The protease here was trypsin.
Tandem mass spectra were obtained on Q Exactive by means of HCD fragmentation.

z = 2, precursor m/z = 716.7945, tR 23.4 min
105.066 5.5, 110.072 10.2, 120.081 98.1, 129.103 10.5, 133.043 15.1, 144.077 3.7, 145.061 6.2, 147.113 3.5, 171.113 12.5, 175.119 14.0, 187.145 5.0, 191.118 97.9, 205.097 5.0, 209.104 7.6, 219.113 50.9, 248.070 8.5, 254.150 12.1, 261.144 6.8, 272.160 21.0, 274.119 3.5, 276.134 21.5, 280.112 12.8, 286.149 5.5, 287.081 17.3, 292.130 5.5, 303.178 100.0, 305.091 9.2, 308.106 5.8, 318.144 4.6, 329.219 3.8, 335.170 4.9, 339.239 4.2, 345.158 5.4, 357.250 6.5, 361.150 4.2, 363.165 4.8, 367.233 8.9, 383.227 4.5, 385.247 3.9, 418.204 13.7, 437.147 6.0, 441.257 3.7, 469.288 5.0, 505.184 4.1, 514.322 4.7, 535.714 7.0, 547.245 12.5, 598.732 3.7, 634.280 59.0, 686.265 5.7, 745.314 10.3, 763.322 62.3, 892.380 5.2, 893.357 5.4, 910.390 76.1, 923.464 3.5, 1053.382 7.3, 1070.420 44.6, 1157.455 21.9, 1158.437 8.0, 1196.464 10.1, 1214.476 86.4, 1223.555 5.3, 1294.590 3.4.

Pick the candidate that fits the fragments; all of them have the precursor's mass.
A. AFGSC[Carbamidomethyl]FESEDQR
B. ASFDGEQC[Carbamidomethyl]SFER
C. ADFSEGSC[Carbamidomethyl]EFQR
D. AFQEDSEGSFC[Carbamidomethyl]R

Candidate A, AFGSC[Carbamidomethyl]FESEDQR. Matching b and y ions: 14 for A, 1 for B, 2 for C and 3 for D.

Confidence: 0.99
Fragment assignments: {"175.12": "y1", "303.18": "y2", "418.20": "y3", "547.25": "y4", "634.28": "y5", "763.32": "y6", "910.39": "y7", "1070.42": "y8", "535.71": "y8^2", "1157.46": "y9", "1214.48": "y10", "219.11": "b2", "276.13": "b3", "363.17": "b4", "286.15": "y2-17", "745.31": "y6-18", "892.38": "y7-18", "893.36": "y7-17", "1196.46": "y10-18", "598.73": "y10-18^2", "345.16": "b4-18", "505.18": "b5-18", "191.12": "a2", "335.17": "a4", "145.06": "internal-GS", "205.10": "internal-FG", "248.07": "internal-SC[Carbamidomethyl]", "274.12": "internal-FGS-18", "280.11": "internal-C[Carbamidomethyl]F-28", "287.08": "internal-GSC[Carbamidomethyl]-18", "292.13": "internal-FGS", "305.09": "internal-GSC[Carbamidomethyl]", "308.11": "internal-C[Carbamidomethyl]F", "437.15": "internal-C[Carbamidomethyl]FE", "120.08": "F immonium", "133.04": "C(cam) immonium"}